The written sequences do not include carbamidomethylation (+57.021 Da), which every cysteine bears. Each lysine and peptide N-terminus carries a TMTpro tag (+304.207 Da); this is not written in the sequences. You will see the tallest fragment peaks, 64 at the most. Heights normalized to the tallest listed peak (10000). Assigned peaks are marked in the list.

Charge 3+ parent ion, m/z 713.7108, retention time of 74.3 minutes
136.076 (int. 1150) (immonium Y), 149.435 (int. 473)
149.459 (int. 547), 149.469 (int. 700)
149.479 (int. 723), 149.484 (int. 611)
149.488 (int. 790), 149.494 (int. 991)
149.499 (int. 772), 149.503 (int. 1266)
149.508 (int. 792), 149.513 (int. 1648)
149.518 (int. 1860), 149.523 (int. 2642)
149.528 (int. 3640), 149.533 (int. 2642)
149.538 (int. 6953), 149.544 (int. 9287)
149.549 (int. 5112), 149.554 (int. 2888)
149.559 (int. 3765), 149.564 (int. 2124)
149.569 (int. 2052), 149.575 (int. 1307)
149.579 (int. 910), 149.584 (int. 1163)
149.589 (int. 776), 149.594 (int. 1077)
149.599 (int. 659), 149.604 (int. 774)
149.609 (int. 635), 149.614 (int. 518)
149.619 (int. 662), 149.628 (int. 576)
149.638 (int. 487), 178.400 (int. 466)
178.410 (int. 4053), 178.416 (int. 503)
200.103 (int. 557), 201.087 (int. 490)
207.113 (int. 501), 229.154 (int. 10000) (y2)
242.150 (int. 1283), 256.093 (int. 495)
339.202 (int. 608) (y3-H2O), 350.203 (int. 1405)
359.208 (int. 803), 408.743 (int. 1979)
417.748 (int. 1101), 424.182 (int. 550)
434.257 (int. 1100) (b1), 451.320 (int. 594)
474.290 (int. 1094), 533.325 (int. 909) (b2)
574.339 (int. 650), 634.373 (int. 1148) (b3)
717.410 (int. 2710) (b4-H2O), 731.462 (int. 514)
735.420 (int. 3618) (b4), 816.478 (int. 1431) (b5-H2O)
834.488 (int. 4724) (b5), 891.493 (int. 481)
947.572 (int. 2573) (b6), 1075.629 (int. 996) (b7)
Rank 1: EVTTVLQADSAEYAQPL
Assignment confidence: secure, 99%
Precursor mass error: +1.8 ppm
Explained intensity: 28%
Backbone bonds with an ion: 8 of 16
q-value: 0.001
Protein match: Discoidin, CUB and LCCL domain-containing protein 2 (DCBLD2, Q96PD2)
Precursor neutral mass: 2138.111 Da

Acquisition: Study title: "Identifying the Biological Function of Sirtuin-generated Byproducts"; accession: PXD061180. Sample source (organism): Homo sapiens. The enzyme used for digestion was trypsin. Tandem mass spectra were obtained on Orbitrap Fusion Lumos by means of HCD fragmentation.